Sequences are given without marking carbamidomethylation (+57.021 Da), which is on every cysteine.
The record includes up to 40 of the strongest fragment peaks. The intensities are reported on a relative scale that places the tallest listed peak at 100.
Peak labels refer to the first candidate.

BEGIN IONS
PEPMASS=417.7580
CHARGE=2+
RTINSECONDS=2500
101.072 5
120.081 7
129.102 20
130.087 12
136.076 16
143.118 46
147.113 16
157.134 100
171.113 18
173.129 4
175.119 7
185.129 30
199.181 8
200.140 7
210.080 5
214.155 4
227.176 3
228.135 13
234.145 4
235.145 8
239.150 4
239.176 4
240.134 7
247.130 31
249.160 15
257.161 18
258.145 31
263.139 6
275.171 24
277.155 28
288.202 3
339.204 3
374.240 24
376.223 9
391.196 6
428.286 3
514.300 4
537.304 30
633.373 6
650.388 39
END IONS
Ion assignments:
147.11	y1 +K
275.17	y2 +Q
374.24	y3 +V
537.30	y4 +Y
650.39	y5 +L
185.13	b2 +AL
129.10	y1-H2O
130.09	y1-NH3
257.16	y2-H2O
258.15	y2-NH3
157.13	a2
199.18	int(LL-CO)
200.14	int(VQ-CO)
227.18	int(LL)
228.14	int(VQ)
235.15	int(YV-CO)
249.16	int(LY-CO)
263.14	int(YV)
277.16	int(LY)
376.22	int(LYV)
391.20	int(YVQ)
101.07	Q immonium
136.08	Y immonium
Peptide candidates:
1) ALLYVQK	near certain, 99%
PTMs: none; Molecular formula: C40H67N9O10; Monoisotopic mass: 833.5011 Da; Mass error: +0.4 ppm; Bonds covered: 5 of 6; Protein: Transcription termination factor Rho (rho, Q180Y6); Species: Clostridioides difficile; Neutral mass: 833.501 Da; Stretches of unproven order: A1-L2

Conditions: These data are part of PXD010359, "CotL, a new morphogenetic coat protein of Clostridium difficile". The sample derives from Clostridioides difficile 630. The study characterises CotL, a spore coat protein of Clostridioides difficile needed for assembly of the spore coat and exosporium. Shotgun proteomics of purified spores was used to identify spore proteins. Only one run, from strain 630 spores, is deposited here. Sample conditions: strain: 630; material: spores; extract: total spore proteins, urea 8 M. The peptides result from digestion with trypsin. MS2 spectra: HCD, acquired on Q Exactive HF.